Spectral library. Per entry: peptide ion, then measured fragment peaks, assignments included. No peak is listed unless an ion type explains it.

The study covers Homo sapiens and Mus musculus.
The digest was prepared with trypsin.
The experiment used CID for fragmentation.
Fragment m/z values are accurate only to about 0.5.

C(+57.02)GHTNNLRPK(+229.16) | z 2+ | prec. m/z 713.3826
337.04 -> 6 (b3-H2O);
355.24 -> 6 (b3);
376.46 -> 17 (y1);
473.34 -> 94 (y2);
536.22 -> 17 (y7++);
570.37 -> 9 (b5);
604.85 -> 100 (y8++);
629.36 -> 25 (y3);
633.45 -> 25 (y9++);
666.14 -> 15 (b6-H2O);
704.25 -> 79 (prec-H2O++);
742.60 -> 9 (y4);
779.31 -> 8 (b7-H2O);
797.49 -> 11 (b7);
856.53 -> 32 (y5);
936.37 -> 11 (b8-NH3);
953.33 -> 56 (b8);
970.49 -> 23 (y6);
1071.71 -> 54 (y7)
Match probability: 99%